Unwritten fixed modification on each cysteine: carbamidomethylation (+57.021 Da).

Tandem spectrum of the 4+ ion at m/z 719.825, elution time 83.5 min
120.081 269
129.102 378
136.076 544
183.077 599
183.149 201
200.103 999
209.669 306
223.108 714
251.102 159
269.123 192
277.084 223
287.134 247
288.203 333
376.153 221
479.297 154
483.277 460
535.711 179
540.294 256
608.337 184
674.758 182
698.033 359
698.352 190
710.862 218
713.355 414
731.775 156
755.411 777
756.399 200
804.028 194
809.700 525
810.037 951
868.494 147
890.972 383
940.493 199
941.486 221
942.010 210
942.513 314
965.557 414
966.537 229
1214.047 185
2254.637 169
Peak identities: 479.297 (y_4) | 608.337 (y_5 +E) | 755.411 (y_6 +F) | 868.494 (y_7 +I) | 965.557 (y_8 +P) | 483.277 (y_8 2+) | 540.294 (y_9 2+ +N) | 1214.047 (y_20 2+) | 809.700 (y_20 3+) | 200.103 (b_2 +AQ) | 287.134 (b_3 +S) | 129.102 (y_1-H2O) | 183.077 (b_2-NH3) | 269.123 (b_3-H2O) | 223.108 (internal-SY-CO) | 251.102 (internal-SY) | 376.153 (internal-YPD) | 120.081 (immonium F) | 136.076 (immonium Y) | 810.037 (y_20 3+ isotope)
Putative peptide: AQSYPDNHQEFSDYDNPIFEKFGK
Conf.: probable
Mods: none; Formula: C130H178N32O43; Calculated mass: 2875.2726 Da; Explained intensity: 63%; From protein: Mitogen-activated protein kinase kinase kinase 2 (MAP3K2, Q9Y2U5); Location: 237-260; Taxon: Homo sapiens; Neutral mass: 2875.271 Da

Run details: The sample comes from Homo sapiens. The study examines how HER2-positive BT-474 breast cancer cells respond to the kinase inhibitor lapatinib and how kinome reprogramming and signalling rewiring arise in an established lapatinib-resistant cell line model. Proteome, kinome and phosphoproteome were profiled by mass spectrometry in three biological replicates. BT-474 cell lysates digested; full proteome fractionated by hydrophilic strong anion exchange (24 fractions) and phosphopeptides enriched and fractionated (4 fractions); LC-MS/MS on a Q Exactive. Conditions of this sample: material: cultured breast cancer cells; fraction: 01. The protein sample was treated with trypsin for digestion. Dissociation method: HCD.